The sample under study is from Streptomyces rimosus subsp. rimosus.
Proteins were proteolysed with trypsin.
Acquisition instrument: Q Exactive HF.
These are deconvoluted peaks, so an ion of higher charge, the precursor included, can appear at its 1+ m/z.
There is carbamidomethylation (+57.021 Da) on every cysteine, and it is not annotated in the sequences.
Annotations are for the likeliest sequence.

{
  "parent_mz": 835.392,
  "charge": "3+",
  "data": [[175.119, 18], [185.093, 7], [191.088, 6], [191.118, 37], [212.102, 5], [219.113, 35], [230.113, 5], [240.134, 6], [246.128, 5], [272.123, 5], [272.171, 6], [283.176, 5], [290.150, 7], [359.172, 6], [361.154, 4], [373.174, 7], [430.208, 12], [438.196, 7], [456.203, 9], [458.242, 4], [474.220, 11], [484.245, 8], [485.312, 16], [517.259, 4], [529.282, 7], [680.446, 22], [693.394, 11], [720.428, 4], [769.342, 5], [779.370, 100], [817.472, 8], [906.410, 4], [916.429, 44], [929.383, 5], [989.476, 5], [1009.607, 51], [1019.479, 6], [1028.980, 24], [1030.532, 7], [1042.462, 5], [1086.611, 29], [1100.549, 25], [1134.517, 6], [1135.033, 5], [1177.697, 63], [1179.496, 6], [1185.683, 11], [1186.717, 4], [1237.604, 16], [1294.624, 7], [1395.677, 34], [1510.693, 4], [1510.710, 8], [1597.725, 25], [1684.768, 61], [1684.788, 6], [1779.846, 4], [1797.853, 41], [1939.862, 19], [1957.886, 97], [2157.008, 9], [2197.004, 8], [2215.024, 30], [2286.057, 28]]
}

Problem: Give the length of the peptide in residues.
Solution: 23 residues long.

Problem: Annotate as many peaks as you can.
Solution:
175.119 → y1
779.370 → y6
916.429 → y7
1100.549 → y9
1237.604 → y10
1294.624 → y11
1395.677 → y12
1510.710 → y13
1597.725 → y14
1684.768 → y15
1797.853 → y16
1957.886 → y17
1028.980 → y18++
2215.024 → y20
2286.057 → y21
219.113 → b2
290.150 → b3
1779.846 → y16-H2O
1939.862 → y17-H2O
2197.004 → y20-H2O
1134.517 → y21-H2O++
430.208 → b5-H2O
529.282 → b6-H2O
191.118 → a2
212.102 → PN internal
230.113 → AGT internal
361.154 → TVC internal

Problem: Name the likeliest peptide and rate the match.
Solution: {"AFAGTVCLSSDTGHALHPNYTER": "99%"}

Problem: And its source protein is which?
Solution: Probable M18 family aminopeptidase 2 (apeB, A0ABY3Z2E8), residues 303 to 325.